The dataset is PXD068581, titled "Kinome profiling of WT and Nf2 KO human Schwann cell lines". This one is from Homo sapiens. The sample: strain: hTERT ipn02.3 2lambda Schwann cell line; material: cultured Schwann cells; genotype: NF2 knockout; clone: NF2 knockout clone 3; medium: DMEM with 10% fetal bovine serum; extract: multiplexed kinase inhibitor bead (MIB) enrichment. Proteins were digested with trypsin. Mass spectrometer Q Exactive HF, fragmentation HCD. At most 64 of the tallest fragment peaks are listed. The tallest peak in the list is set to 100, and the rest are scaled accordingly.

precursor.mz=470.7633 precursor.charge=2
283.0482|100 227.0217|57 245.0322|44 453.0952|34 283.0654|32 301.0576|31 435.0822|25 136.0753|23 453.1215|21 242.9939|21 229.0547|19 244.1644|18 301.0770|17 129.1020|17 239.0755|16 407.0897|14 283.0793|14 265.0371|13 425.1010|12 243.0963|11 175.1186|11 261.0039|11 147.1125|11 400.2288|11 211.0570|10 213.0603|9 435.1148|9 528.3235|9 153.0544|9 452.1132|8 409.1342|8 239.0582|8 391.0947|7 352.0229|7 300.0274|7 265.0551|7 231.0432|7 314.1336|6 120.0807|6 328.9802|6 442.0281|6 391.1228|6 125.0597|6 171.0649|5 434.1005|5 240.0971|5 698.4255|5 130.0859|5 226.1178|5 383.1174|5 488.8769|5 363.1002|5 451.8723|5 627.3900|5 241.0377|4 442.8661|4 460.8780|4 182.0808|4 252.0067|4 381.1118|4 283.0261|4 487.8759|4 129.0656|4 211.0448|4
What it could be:
1) [+42.0106]-AEAVKPQR (confidence 0.90)
Modifications: acetylation on the N-terminus; Elemental formula: C40H69N13O13; Calculated monoisotopic mass: 939.5138 Da; Precursor mass error: -1.8 ppm; Share of listed intensity explained: 7%; Bond coverage: 5 of 7; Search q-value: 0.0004; Order taken from the database: A1-E2, P6-Q7
Peak identities: 243.0963 b2, 175.1186 y1, 400.2288 y3, 528.3235 y4, 314.1336 b3, 698.4255 y6, 627.3900 y5